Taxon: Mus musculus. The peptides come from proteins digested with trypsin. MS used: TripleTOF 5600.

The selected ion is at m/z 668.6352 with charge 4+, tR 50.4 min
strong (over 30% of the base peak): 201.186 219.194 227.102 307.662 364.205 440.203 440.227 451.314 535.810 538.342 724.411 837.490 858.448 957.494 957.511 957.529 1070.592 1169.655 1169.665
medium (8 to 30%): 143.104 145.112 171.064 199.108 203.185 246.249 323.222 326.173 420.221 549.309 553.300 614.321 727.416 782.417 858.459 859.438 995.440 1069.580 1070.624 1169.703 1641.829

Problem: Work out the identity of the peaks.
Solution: y1 at 451.314, y2 at 538.342, y4 at 724.411, y5 at 837.490, b3 at 614.321, b3(2+) at 307.662, b4 at 727.416, b4(2+) at 364.205, b5 at 858.448, b6 at 957.511, b7 at 1070.592, b7(2+) at 535.810, b8 at 1169.665, internal PE-CO at 199.108, internal PE at 227.102, internal PEVNL at 553.300

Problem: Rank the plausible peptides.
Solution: (+304.21)-GHDIMVLVPEVNLLLGESK(+304.21) (0.99)

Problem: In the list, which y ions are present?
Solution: y1, y2, y4 and y5.

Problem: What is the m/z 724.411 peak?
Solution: The annotation at m/z 724.411 is y4, which stands for the last 4 residues (GESK), charge 1+.

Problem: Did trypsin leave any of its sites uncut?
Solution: The peptide contains none.

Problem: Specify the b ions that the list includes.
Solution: b3, b4, b5, b6, b7 and b8.